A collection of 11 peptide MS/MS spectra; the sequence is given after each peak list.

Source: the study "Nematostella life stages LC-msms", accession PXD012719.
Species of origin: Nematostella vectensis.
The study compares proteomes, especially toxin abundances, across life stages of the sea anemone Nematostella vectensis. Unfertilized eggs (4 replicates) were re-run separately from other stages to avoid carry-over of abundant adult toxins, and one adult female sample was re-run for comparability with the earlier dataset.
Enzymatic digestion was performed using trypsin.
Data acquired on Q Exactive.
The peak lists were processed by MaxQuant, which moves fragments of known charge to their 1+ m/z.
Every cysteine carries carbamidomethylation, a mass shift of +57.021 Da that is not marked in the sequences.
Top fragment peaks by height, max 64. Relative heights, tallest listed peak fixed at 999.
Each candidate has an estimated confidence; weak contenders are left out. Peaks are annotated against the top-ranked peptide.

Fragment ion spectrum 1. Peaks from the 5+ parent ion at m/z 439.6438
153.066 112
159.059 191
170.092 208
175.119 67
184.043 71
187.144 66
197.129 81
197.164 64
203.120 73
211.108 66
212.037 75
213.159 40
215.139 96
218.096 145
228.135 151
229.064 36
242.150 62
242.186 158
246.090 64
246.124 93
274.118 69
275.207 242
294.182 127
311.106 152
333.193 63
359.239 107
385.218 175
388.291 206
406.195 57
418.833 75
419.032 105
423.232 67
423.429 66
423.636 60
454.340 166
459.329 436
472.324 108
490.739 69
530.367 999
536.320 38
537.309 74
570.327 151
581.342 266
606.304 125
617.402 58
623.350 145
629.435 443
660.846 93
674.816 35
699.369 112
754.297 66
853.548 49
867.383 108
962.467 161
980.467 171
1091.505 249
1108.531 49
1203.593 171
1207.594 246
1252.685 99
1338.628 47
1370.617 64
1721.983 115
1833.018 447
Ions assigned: 218.096 (a2), 229.064 (b2-NH3), 242.150 (VAA internal), 246.090 (b2), 275.207 (y2), 388.291 (y3), 459.329 (y4), 530.367 (y5), 629.435 (y6), 853.548 (y8-H2O), 1252.685 (y11), 1721.983 (y15), 1833.018 (y16-NH3)
Interpretation: NMVQLLDKHEDEIVAALKK (90%)
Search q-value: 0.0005
From protein: Aldehyde dehydrogenase domain-containing protein (NEMVEDRAFT_v1g170078, A7SFM8)
Protein's organism: Nematostella vectensis
Order not shown by the fragments: N1-M2, V3-Q4, L5-K8, H9-I13

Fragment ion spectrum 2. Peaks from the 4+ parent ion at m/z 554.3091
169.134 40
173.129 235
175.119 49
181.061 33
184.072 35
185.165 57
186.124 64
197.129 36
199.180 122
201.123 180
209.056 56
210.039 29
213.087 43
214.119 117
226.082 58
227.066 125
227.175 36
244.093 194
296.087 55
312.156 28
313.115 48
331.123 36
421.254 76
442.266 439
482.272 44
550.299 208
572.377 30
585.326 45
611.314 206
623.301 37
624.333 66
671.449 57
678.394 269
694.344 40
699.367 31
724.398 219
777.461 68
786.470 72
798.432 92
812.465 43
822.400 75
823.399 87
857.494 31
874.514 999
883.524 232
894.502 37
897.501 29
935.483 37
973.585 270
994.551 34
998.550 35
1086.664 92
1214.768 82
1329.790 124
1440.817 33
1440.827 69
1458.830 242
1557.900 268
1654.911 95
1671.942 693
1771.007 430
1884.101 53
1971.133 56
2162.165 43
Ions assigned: 169.134 (VP-CO internal), 173.129 (SL-CO internal), 175.119 (y1), 186.124 (VN-CO internal), 197.129 (VP internal), 201.123 (SL internal), 214.119 (VN internal), 226.082 (b2-H2O), 227.066 (b2-NH3), 244.093 (b2), 313.115 (b3-H2O), 331.123 (b3), 421.254 (y3), 550.299 (y4), 678.394 (y5), 777.461 (y6), 857.494 (y7-NH3), 874.514 (y7), 973.585 (y8), 1086.664 (y9), 1214.768 (y10), 1329.790 (y11), 1440.817 (y12-H2O), 1458.830 (y12), 1557.900 (y13), 1654.911 (y14-NH3), 1671.942 (y14), 1771.007 (y15), 1884.101 (y16), 1971.133 (y17)
Interpretation: DQSLVNVEDKIVPVKEVFR (99%)
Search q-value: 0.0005
From protein: phosphoenolpyruvate mutase (NEMVEDRAFT_v1g189422, A7SG07)
Protein's organism: Nematostella vectensis
Order not shown by the fragments: D1-Q2, V17-F18

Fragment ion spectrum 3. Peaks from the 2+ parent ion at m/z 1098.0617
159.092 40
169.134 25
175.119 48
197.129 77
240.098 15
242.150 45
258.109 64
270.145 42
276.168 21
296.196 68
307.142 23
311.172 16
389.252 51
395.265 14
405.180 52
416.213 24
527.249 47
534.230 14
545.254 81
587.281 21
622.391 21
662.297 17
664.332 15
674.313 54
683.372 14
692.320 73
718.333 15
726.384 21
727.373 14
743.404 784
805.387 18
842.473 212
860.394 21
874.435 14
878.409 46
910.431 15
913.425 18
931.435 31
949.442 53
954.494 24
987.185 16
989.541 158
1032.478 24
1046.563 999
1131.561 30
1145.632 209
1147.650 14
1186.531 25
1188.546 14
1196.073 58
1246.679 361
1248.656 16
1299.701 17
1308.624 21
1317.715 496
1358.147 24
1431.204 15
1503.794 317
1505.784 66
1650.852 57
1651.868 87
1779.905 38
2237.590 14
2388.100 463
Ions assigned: 159.092 (W immonium), 169.134 (VP-CO internal), 175.119 (y1), 197.129 (VP internal), 240.098 (QE-H2O internal), 242.150 (IQ internal), 258.109 (QE internal), 270.145 (b3-H2O), 276.168 (y2), 389.252 (y3), 416.213 (b4), 527.249 (b5-H2O), 545.254 (b5), 664.332 (a6), 674.313 (b6-H2O), 692.320 (b6), 726.384 (y7-NH3), 743.404 (y7), 842.473 (y8), 860.394 (b7-H2O), 878.409 (b7), 931.435 (b8-H2O), 949.442 (b8), 954.494 (y17++), 989.541 (y9), 1032.478 (b9-H2O), 1046.563 (y10), 1145.632 (y11), 1246.679 (y12), 1299.701 (y13-H2O), 1317.715 (y13), 1503.794 (y14), 1650.852 (y15), 1651.868 (y15 isotope), 1779.905 (y16)
Interpretation: SSIQEFWATVGFVPGAELTR (99%)
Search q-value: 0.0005
Order not shown by the fragments: S1-I3, P14-E17

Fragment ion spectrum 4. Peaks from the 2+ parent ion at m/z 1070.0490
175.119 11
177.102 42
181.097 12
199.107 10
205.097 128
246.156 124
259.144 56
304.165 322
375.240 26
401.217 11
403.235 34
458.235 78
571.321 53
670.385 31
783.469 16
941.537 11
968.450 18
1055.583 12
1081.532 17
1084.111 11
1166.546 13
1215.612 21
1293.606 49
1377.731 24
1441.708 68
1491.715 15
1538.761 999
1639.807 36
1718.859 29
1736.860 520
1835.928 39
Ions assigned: 175.119 (y1), 177.102 (a2), 181.097 (PT-H2O internal), 199.107 (PT internal), 205.097 (b2), 246.156 (y2), 304.165 (b3), 375.240 (a4), 403.235 (b4), 458.235 (y4), 571.321 (y5), 670.385 (y6), 783.469 (y7), 941.537 (y9), 1055.583 (y10), 1215.612 (y11), 1441.708 (y13), 1538.761 (y14), 1639.807 (y15), 1718.859 (y16-H2O), 1736.860 (y16), 1835.928 (y17)
Interpretation: GFVVPTPPECNSAIVLPDAR (99%)
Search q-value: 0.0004
From protein: Uncharacterized protein (NEMVEDRAFT_v1g247592, A7SV43)
Protein's organism: Nematostella vectensis
Order not shown by the fragments: G1-F2, P8-E9, S12-A13, P17-D18

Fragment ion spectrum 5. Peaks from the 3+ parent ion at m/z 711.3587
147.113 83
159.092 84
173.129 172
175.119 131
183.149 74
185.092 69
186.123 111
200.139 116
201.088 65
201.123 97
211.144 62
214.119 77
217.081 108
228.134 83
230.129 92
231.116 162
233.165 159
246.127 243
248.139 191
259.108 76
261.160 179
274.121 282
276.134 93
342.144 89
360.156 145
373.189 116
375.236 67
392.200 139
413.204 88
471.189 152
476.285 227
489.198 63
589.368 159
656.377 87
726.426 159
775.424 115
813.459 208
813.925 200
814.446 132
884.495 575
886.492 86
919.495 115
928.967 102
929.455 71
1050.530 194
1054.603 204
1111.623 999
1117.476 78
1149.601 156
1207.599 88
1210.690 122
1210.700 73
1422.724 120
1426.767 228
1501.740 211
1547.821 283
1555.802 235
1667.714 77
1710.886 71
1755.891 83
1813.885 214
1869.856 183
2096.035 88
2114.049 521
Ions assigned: 173.129 (TV-CO internal), 175.119 (y1), 201.088 (EA internal), 201.123 (TV internal), 214.119 (VGG internal), 217.081 (DT internal), 228.134 (GGI internal), 230.129 (y4-NH3++), 248.139 (a2), 259.108 (b2-NH3), 276.134 (b2), 360.156 (b3-NH3), 375.236 (y3), 476.285 (y4), 489.198 (b4-NH3), 589.368 (y5), 656.377 (y13++), 726.426 (y6), 813.459 (y7), 813.925 (y16++), 884.495 (y8), 928.967 (y18++), 1054.603 (y10), 1111.623 (y11), 1117.476 (b11-H2O), 1210.690 (y12), 1426.767 (y14), 1555.802 (y15), 1755.891 (y17)
Interpretation: QFTEAEDTVGGIASHITSLR (99%)
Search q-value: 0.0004
Order not shown by the fragments: Q1-F2, G11-I12, S18-L19

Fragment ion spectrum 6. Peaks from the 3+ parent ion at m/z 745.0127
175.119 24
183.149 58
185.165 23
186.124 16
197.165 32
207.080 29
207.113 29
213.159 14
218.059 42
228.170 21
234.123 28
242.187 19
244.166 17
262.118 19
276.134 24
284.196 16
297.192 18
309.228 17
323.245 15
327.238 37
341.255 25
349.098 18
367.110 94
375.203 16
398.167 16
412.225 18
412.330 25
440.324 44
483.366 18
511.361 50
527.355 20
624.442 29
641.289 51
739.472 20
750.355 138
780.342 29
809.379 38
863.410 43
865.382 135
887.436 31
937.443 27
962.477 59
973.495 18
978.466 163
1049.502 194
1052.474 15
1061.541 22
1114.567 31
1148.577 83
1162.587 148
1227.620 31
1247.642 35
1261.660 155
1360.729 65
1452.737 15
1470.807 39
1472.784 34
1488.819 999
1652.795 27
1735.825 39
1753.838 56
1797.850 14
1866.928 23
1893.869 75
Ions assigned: 207.080 (y2), 349.098 (y3-H2O), 367.110 (y3), 398.167 (b5), 641.289 (b7), 809.379 (b9), 937.443 (b10), 1052.474 (b11), 1652.795 (b17), 1735.825 (b18-H2O), 1753.838 (b18), 1866.928 (b19)
Interpretation: GGDPAKDPAQDTGKVTNTLCGM (90%)
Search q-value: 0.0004
From protein: NADH dehydrogenase [ubiquinone] 1 beta subcomplex subunit 8, mitochondrial (NEMVEDRAFT_v1g244411, A7SD20)
Protein's organism: Nematostella vectensis
Order not shown by the fragments: G1-A5, K6-D7, P8-A9, T12-N17, G21-M22

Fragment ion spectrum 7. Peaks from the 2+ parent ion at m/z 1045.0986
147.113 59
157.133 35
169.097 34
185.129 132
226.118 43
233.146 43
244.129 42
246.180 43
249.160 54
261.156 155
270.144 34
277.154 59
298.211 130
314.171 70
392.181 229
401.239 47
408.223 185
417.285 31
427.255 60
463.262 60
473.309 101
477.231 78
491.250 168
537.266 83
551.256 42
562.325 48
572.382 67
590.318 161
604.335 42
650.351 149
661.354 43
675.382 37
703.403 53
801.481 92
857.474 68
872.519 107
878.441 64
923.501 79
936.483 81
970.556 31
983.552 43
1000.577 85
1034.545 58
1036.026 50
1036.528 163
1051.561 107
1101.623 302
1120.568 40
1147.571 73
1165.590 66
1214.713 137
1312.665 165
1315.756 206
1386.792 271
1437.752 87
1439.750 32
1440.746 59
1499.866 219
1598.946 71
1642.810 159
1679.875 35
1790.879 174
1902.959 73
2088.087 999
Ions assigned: 147.113 (y1), 246.180 (y2), 249.160 (a2), 277.154 (b2), 314.171 (DVV internal), 392.181 (b3), 427.255 (LDVV internal), 473.309 (y4), 491.250 (b4), 562.325 (a5), 572.382 (y5), 590.318 (b5), 703.403 (b6), 801.481 (y7), 857.474 (b8-H2O), 872.519 (y8), 970.556 (b9-H2O), 983.552 (y9-NH3), 1000.577 (y9), 1101.623 (y10), 1214.713 (y11), 1315.756 (y12), 1386.792 (y13), 1499.866 (y14), 1598.946 (y15)
Interpretation: YLDVVIATLTQATQVQVVK (99%)
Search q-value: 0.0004
From protein: Importin N-terminal domain-containing protein (NEMVEDRAFT_v1g182805, A7RWP4)
Protein's organism: Nematostella vectensis
Order not shown by the fragments: Y1-L2, T13-Q14, Q16-V17

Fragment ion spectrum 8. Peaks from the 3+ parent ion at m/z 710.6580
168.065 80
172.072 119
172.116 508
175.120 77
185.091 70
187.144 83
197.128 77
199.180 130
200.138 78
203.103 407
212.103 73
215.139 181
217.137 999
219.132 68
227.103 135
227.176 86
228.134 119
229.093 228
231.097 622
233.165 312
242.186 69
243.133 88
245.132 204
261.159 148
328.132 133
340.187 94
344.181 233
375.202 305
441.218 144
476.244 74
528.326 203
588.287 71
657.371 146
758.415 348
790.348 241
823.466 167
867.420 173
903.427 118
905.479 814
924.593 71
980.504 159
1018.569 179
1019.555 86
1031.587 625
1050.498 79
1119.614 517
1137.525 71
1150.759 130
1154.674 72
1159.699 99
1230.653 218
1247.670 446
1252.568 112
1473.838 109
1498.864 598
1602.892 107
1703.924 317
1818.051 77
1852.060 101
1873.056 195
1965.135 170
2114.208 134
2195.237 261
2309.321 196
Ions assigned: 172.072 (b2), 175.120 (y1), 229.093 (b3), 441.218 (y3), 588.287 (y4), 790.348 (y6), 903.427 (y7), 1050.498 (y8), 1137.525 (y9), 1252.568 (y10)
Interpretation: NGGLLEMYDSFLSDFEHR (90%)
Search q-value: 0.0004
From protein: 26S proteasome non-ATPase regulatory subunit 13 (NEMVEDRAFT_v1g79078, A7RF73)
Protein's organism: Nematostella vectensis
Order not shown by the fragments: N1-G2, L4-Y8, S13-D14, E16-H17

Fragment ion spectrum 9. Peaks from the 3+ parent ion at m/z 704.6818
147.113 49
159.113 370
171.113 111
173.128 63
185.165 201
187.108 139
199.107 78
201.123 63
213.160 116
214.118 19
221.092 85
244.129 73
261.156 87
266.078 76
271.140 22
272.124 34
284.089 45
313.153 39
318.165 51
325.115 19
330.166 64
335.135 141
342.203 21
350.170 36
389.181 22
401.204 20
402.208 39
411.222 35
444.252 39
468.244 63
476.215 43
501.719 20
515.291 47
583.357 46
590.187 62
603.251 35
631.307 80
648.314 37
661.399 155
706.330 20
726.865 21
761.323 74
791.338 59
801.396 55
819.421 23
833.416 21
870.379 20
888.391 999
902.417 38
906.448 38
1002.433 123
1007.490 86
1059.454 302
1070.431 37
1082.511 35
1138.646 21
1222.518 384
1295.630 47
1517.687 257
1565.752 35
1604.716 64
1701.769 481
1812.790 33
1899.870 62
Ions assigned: 147.113 (y1), 185.165 (a2), 213.160 (b2), 244.129 (y2-NH3), 261.156 (y2), 330.166 (TDI internal), 761.323 (y6), 1517.687 (y13), 1604.716 (y14), 1701.769 (y15), 1899.870 (y17)
Interpretation: IVPTPSPTDIDSKPCENNK (90%)
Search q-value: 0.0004
From protein: Uncharacterized protein (NEMVEDRAFT_v1g245105, A7SGE5)
Protein's organism: Nematostella vectensis
Order not shown by the fragments: I1-V2, P3-T4, P7-K13, P14-N17

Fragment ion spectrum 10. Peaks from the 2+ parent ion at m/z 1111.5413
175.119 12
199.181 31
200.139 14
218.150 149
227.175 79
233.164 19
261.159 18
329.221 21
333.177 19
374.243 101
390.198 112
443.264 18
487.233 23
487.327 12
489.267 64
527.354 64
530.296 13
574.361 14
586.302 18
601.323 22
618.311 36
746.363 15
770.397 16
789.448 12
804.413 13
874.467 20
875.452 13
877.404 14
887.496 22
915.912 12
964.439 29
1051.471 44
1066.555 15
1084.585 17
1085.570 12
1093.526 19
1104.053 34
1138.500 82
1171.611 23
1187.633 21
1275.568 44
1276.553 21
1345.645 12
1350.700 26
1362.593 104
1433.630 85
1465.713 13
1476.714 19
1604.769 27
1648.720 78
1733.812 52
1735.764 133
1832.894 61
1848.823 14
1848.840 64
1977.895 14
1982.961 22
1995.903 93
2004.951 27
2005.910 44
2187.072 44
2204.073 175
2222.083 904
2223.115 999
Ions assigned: 199.181 (a2), 200.139 (y2-H2O), 218.150 (y2), 227.175 (b2), 333.177 (y3), 374.243 (b3), 390.198 (y4), 487.327 (b4), 489.267 (y5), 574.361 (b5), 618.311 (y6), 746.363 (y7), 789.448 (b7), 877.404 (y8), 915.912 (y18-H2O++), 964.439 (y9), 1051.471 (y10), 1084.585 (b10), 1138.500 (y11), 1171.611 (b11), 1275.568 (y12), 1362.593 (y13), 1433.630 (y14), 1476.714 (b14), 1604.769 (b15), 1648.720 (y16), 1733.812 (b16), 1735.764 (y17), 1832.894 (b17), 1848.840 (y18), 1977.895 (y19-H2O), 1995.903 (y19), 2222.083 (prec)
Interpretation: LLFLSSQASHSSSMQEVGDAK (99%)
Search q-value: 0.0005
From protein: Uncharacterized protein (NEMVEDRAFT_v1g241481, A7RY46)
Protein's organism: Nematostella vectensis
Order not shown by the fragments: S6-Q7, A20-K21

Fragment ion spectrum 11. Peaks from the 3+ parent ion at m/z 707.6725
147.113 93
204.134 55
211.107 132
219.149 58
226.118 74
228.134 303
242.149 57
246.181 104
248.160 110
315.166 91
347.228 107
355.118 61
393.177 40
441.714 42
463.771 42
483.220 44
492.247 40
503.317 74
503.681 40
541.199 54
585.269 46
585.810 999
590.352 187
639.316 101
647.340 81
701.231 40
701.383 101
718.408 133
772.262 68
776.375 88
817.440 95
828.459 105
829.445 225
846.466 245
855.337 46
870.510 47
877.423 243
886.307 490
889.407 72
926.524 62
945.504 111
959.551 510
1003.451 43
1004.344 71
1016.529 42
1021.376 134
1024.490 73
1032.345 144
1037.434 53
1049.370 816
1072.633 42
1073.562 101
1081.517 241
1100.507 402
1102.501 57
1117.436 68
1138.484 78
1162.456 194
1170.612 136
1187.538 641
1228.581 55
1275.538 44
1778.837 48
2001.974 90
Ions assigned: 147.113 (y1), 242.149 (IQ internal), 248.160 (y2), 347.228 (y3), 355.118 (b3), 503.317 (y5), 541.199 (b4), 590.352 (y6), 701.231 (b5), 701.383 (y7-NH3), 718.408 (y7), 772.262 (b6), 828.459 (y8-H2O), 829.445 (y8-NH3), 846.466 (y8), 886.307 (b7), 959.551 (y9), 1021.376 (a8), 1032.345 (b8-NH3), 1049.370 (b8), 1072.633 (y10), 1162.456 (b9), 1275.538 (b10)
Interpretation: CGHWCANYIIQQSGVVTK (99%)
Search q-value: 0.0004
From protein: Adenosine kinase (NEMVEDRAFT_v1g163941, A7RXR7)
Protein's organism: Nematostella vectensis
Order not shown by the fragments: C1-H3, G14-V15